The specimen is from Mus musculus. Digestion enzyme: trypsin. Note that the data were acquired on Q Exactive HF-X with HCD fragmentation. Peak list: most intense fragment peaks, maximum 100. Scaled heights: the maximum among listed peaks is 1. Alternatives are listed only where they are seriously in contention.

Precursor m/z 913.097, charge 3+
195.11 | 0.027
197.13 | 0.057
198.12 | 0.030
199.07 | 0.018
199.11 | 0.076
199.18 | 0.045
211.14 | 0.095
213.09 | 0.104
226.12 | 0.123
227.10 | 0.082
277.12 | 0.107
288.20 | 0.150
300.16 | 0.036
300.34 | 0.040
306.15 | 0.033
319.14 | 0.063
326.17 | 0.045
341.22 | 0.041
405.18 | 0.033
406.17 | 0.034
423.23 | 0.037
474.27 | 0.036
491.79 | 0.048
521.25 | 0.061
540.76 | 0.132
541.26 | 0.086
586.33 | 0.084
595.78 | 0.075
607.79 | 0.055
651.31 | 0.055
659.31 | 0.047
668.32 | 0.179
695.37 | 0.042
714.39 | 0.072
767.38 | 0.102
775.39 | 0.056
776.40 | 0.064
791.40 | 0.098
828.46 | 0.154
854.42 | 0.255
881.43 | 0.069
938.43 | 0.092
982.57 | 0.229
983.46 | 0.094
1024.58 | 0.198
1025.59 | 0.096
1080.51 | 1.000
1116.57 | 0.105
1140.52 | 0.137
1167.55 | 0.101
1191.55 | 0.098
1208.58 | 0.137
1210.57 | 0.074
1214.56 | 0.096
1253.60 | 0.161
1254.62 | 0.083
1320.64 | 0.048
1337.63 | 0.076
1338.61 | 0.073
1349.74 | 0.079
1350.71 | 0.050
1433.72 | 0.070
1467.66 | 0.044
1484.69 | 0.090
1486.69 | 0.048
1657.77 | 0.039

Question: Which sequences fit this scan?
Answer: GNFSAFMQKEIFEQPESVFNTMR
How sure: confident, 99%
Other candidates: nothing close

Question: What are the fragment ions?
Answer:
  198.12 QP-CO internal
  199.11 PE-CO internal
  226.12 QP internal
  227.10 PE internal
  277.12 FE internal
  319.14 b3
  405.18 FEQ internal
  406.17 b4
  521.25 y4
  540.76 y9^2+
  595.78 y10-H2O^2+
  668.32 y5
  767.38 y6
  854.42 y7
  983.46 y8
  1080.51 y9
  1140.52 b10
  1191.55 y10-NH3
  1208.58 y10
  1253.60 b11
  1337.63 y11
  1467.66 y12-NH3
  1484.69 y12
  1657.77 b14

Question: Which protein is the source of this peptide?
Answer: Glutamine--fructose-6-phosphate aminotransferase [isomerizing] 2 (Gfpt2, Q9Z2Z9), residues 320 to 342.